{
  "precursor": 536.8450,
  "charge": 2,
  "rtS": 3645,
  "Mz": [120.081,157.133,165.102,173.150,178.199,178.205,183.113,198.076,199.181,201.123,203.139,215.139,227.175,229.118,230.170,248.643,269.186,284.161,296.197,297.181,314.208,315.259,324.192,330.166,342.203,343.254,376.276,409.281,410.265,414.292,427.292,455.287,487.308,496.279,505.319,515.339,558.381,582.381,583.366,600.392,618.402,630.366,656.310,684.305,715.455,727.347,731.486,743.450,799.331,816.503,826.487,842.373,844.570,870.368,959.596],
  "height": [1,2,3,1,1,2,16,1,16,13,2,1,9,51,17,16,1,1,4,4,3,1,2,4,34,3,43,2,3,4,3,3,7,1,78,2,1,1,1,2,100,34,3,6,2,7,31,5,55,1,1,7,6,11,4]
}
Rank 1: LDLLLEK(+229.16) (65%); else IDILIEK(+229.16) (35%)
Matched peaks for the leading candidate:
* 618.402 = y3+
* 505.319 = y2+
* 229.118 = b2+
* 376.276 = y1+
* 342.203 = b3+
* 731.486 = y4+
* 230.170 = tag ion
* 199.181 = internal LL-CO
* 201.123 = a2+
* 227.175 = internal LL
* 487.308 = y2-H2O+
* 844.570 = y5+
* 959.596 = y6+
* 314.208 = a3+
* 455.287 = b4+
* 427.292 = a4+
* 324.192 = b3-H2O+
* 600.392 = y3-H2O+

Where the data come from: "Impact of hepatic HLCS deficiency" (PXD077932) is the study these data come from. The specimen is from Mus musculus. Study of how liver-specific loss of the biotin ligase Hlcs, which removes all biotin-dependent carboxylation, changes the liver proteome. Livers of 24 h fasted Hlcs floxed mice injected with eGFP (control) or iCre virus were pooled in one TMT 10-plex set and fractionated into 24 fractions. Conditions of this sample: run type: fraction series; material: liver; genotype: Hlcs floxed; time: 24 h fasted; tmt mix: eGFP-injected control and iCre-injected Hlcs liver knockout; fraction: 13. Digestion protease: trypsin. Acquisition details: instrument Orbitrap Fusion Lumos, fragmentation HCD.